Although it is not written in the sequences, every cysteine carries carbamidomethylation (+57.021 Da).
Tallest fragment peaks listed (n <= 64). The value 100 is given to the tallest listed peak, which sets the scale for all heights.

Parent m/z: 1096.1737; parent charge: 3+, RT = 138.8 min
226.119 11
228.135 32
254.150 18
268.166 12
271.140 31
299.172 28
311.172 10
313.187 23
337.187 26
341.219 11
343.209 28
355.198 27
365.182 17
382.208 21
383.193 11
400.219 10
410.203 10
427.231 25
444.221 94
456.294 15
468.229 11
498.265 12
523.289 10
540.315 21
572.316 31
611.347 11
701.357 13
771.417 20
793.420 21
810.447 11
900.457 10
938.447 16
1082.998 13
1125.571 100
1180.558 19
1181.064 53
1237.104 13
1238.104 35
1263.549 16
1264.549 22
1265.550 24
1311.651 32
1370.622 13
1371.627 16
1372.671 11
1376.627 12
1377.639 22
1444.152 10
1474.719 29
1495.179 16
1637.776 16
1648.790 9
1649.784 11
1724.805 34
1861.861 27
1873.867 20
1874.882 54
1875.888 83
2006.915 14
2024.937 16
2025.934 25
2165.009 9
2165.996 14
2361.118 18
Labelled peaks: y9 = 1125.571, y13 = 1724.805, y10 = 1311.651, y11 = 1474.719, b3 = 299.172, y3 = 343.209, y14 = 1861.861, y15 isotope = 2025.934, b4-18 = 382.208, y6 = 771.417, y12 = 1637.776, y15 = 2024.937, y4 = 456.294, y15-18 = 2006.915, y22(2+) = 1370.622, b4-17 = 383.193, y23(2+) = 1444.152, y7 = 900.457, b4 = 400.219
Hits: {"ANLTFGEDSVEVYHSYYWPQEWELPAR": "99%"}
Formula: C153H208N36O46
Theoretical neutral mass: 3285.5043 Da
Protein match: Thioredoxin reductase 1, cytoplasmic (LOC127358961, A0A8P4K6V0)
Position in protein: 414-440
Taxon: Dicentrarchus labrax

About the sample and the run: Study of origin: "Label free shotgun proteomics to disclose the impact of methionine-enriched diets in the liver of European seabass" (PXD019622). The sample was sourced from Dicentrarchus labrax. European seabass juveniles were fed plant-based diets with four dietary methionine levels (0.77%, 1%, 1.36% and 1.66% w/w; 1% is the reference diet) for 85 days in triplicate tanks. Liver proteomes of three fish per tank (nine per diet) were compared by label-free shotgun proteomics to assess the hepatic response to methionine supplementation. Recorded for this sample: material: liver; time: 85 days of feeding. Proteins were digested with trypsin. The mass spectrometer used for acquisition was Q Exactive.